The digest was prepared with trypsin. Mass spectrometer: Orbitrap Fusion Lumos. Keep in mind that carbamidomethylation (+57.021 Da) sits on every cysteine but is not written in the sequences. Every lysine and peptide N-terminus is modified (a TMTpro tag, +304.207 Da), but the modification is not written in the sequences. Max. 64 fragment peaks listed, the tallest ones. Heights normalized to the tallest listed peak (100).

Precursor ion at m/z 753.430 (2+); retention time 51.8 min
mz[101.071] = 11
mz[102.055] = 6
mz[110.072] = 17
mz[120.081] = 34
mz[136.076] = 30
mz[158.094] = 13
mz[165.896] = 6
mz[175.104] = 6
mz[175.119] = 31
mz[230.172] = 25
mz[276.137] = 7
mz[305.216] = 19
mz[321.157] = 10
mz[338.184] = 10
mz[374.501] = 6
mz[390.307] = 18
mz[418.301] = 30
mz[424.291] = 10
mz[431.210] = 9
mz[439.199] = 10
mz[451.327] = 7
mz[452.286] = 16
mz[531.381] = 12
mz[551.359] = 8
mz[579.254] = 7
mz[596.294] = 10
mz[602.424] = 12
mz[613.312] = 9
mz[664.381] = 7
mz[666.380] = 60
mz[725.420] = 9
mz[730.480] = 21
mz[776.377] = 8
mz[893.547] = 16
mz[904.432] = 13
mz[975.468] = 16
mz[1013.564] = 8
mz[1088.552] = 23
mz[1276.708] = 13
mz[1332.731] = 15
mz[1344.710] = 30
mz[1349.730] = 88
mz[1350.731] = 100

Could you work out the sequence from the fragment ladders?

With a charge of 2+, the precursor at m/z 753.430 amounts to 1504.845 Da as a neutral molecule.

y ions read from the C-terminal end; the starting point is water plus a proton (19.018):
y1 175.119: +156.101 = R
y2 338.184: +163.065 = Y
y4 613.312: +275.128 = a gap that fits F + Q (order open)
y5 776.377: +163.065 = Y
y6 904.432: +128.055 = Q
y7 975.468: +71.036 = A
y8 1088.552: +113.084 = L/I
Interval from the last y ion to the full peptide (MH+): 417.30 = L/I with the terminal +304.21

b ladder (N-terminus first), start = proton (1.007):
b1 418.301: +417.294 = L/I with the terminal +304.21
b2 531.381: +113.080 = L/I
b3 602.424: +71.043 = A
b4 730.480: +128.056 = Q
b5 893.547: +163.067 = Y

Combined: LLAQY<275.128>YR. These steps give only the mass of each gap. Leu and Ile weigh the same, so both are written L.

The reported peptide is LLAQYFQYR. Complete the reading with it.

- FQ: calculated 275.127, observed 275.128
Whole peptide: calculated 1504.836 Da, measured 1504.845.

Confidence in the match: 0.99
Matched peaks:
m/z 101.071: imm. Q
m/z 120.081: imm. F
m/z 136.076: imm. Y
m/z 158.094: y1-NH3
m/z 175.119: y1
m/z 305.216: whole tag
m/z 321.157: y2-NH3
m/z 338.184: y2
m/z 390.307: a1
m/z 418.301: b1
m/z 439.199: int. QYF
m/z 531.381: b2
m/z 596.294: y4-NH3
m/z 602.424: b3
m/z 613.312: y4
m/z 730.480: b4
m/z 776.377: y5
m/z 893.547: b5
m/z 904.432: y6
m/z 975.468: y7
m/z 1088.552: y8